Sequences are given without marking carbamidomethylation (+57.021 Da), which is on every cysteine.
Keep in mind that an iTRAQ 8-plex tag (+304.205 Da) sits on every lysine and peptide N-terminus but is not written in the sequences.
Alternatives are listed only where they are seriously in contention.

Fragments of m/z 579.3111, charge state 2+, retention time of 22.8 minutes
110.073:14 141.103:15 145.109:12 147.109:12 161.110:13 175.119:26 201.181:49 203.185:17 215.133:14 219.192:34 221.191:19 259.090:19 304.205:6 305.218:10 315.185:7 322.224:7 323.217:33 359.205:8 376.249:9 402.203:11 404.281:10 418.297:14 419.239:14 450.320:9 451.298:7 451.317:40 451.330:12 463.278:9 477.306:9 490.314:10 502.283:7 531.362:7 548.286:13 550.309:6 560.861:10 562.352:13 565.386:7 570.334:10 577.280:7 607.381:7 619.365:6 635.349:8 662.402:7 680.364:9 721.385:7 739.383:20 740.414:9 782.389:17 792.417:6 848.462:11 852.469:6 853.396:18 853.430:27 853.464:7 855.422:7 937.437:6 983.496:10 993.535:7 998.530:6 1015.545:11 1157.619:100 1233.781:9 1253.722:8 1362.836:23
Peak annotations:
175.119  y1
376.249  b1
419.239  y3
463.278  b2
548.286  y4
721.385  b4-H2O
739.383  b4
782.389  y6
852.469  b5
983.496  b6
1157.619  prec
Best candidate: ASFELMR
Confidence in the match: high
Mods: only the fixed ones | Chemical formula: C44[13C]7H84N13[15N]O14S | Theoretical neutral mass: 1156.6217 Da | Share of listed intensity explained: 26% | Bond coverage: 6 of 6 | Neutral mass: 1156.608 Da | Residues the ladder does not order: none

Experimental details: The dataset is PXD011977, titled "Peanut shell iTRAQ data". Material from Arachis hypogaea was analysed. Proteins were subjected to digestion with trypsin. Source instrument: TripleTOF 5600.